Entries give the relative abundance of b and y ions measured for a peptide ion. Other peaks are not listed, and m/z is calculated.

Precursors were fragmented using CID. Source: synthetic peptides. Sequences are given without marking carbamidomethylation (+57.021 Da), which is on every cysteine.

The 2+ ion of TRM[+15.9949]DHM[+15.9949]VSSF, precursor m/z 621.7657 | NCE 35
253.118 9 y(2)
258.156 3 b(2)
329.142 10 b(5)++
340.150 9 y(3)
362.160 4 y(6)++
402.660 75 b(6)++
405.191 3 b(3)
439.219 7 y(4)
452.194 100 b(7)++
493.191 3 y(8)++
495.710 74 b(8)++
520.218 22 b(4)
539.226 46 b(9)++
586.254 12 y(5)
657.277 33 b(5)
723.313 13 y(6)
804.313 22 b(6)
838.340 2 y(7)
903.381 24 b(7)
985.375 3 y(8)
990.413 4 b(8)

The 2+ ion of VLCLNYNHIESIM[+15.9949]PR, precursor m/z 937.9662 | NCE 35
272.172 12 y(2)
373.190 18 b(3)
419.207 41 y(3)
486.274 12 b(4)
499.758 12 y(8)++
532.291 29 y(4)
556.779 12 y(9)++
600.317 12 b(5)
619.323 47 y(5)
628.808 6 b(10)++
695.333 24 y(11)++
748.366 71 y(6)
751.875 35 y(12)++
763.381 24 b(6)
802.384 6 b(13)++
831.890 100 y(13)++
850.910 6 b(14)++
861.450 71 y(7)
877.424 24 b(7)
888.432 29 y(14)++
998.509 65 y(8)
1014.483 47 b(8)
1112.552 65 y(9)
1127.567 59 b(9)
1256.609 65 b(10)
1275.615 59 y(10)
1343.641 12 b(11)
1389.658 41 y(11)
1456.725 29 b(12)
1502.742 12 y(12)
1603.761 29 b(13)

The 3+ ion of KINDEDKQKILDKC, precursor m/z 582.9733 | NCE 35
179.048 9 y(1)
242.186 2 b(2)
307.143 13 y(2)
324.673 2 y(5)++
356.229 2 b(3)
358.167 3 b(6)++
388.720 5 y(6)++
422.170 9 y(3)
452.750 8 y(7)++
471.256 22 b(4)
486.243 9 b(8)++
516.797 92 y(8)++
535.254 37 y(4)
550.291 50 b(9)++
574.311 84 y(9)++
600.299 5 b(5)
606.833 16 b(10)++
638.832 27 y(10)++
648.339 32 y(5)
663.375 21 b(11)++
696.345 8 y(11)++
715.326 35 b(6)
720.888 72 b(12)++
753.367 77 y(12)++
776.433 37 y(6)
784.936 100 b(13)++
809.909 60 y(13)++
843.421 15 b(7)
904.492 5 y(7)
971.479 7 b(8)
1032.587 5 y(8)
1099.574 1 b(9)
1212.658 2 b(10)

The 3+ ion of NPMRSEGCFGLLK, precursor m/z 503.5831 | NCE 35
212.103 5 b(2)
260.197 5 y(2)
289.189 5 y(5)++
358.163 11 b(6)++
369.204 11 y(6)++
386.674 11 b(7)++
397.715 16 y(7)++
430.302 21 y(4)
577.371 32 y(5)
583.803 37 y(10)++
625.276 11 b(11)++
649.323 100 y(11)++
681.818 11 b(12)++
697.850 63 y(12)++
737.401 11 y(6)
794.423 32 y(7)

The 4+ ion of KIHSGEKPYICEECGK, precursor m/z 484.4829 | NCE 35
204.134 6 y(2)
364.165 65 y(3)
379.245 35 b(3)
390.722 6 b(7)++
391.644 65 y(6)++
439.248 35 b(8)++
448.186 12 y(7)++
466.277 6 b(4)
471.544 35 y(11)+++
493.208 41 y(4)
519.562 18 y(13)+++
520.780 12 b(9)++
524.589 6 b(13)+++
565.248 6 y(14)+++
577.322 41 b(10)++
578.244 12 y(9)++
596.940 12 b(15)+++
602.943 35 y(15)+++
622.250 100 y(5)
642.292 6 y(10)++
657.337 12 b(11)++
706.813 6 y(11)++
721.858 12 b(12)++
735.324 18 y(12)++
778.840 18 y(13)++
782.281 71 y(6)

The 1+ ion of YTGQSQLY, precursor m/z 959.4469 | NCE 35
423.224 4 y(3)
450.198 15 b(4)
510.256 6 y(4)
537.230 6 b(5)
638.314 3 y(5)
665.289 29 b(6)
695.336 14 y(6)
778.373 100 b(7)
796.384 6 y(7)

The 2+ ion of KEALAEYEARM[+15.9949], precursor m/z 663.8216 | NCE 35
258.145 17 b(2)
322.154 5 y(2)
329.182 28 b(3)
393.191 38 y(3)
407.674 1 y(6)++
442.266 20 b(4)
443.192 4 y(7)++
467.729 1 b(8)++
499.734 2 y(8)++
503.248 1 b(9)++
513.303 19 b(5)
522.234 19 y(4)
535.253 2 y(9)++
581.299 34 b(10)++
599.774 6 y(10)++
642.346 34 b(6)
685.297 52 y(5)
805.409 11 b(7)
814.340 63 y(6)
885.377 100 y(7)
934.452 46 b(8)
998.461 30 y(8)
1005.489 27 b(9)
1069.498 56 y(9)
1161.590 6 b(10)
1198.541 47 y(10)

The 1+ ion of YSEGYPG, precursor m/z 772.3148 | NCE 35
336.155 1 y(3)
380.145 2 b(3)
437.167 3 b(4)
522.219 2 y(5)
600.230 100 b(5)
609.251 2 y(6)
697.283 3 b(6)

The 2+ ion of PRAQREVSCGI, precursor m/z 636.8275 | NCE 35
254.161 30 b(2)
305.183 20 b(5)++
349.154 40 y(3)
369.704 70 b(6)++
419.238 30 b(7)++
436.186 30 y(4)
453.257 30 b(4)
462.754 40 b(8)++
535.254 30 y(5)
542.769 20 b(9)++
571.280 100 b(10)++
588.301 50 y(10)++
609.358 40 b(5)
820.398 100 y(7)
948.457 20 y(8)
1019.494 100 y(9)

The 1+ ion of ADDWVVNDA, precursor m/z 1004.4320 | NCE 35
302.098 6 b(3)
319.125 1 y(3)
418.193 2 y(4)
488.178 7 b(4)
517.262 12 y(5)
587.246 75 b(5)
686.314 100 b(6)
703.341 3 y(6)
800.357 35 b(7)
915.384 85 b(8)
933.395 3 y(8)

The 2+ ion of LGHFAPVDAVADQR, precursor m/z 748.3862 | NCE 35
303.178 18 y(2)
308.172 8 b(3)
418.204 1 y(3)
455.240 11 b(4)
489.242 6 y(4)
526.277 47 b(5)
588.310 3 y(5)
597.301 1 b(12)++
659.347 14 y(6)
663.333 44 y(12)++
691.844 2 y(13)++
722.398 4 b(7)
774.374 4 y(7)
837.425 8 b(8)
873.442 1 y(8)
908.462 3 b(9)
970.495 100 y(9)
1007.531 5 b(10)
1041.532 36 y(10)
1078.568 2 b(11)
1188.601 14 y(11)
1193.595 16 b(12)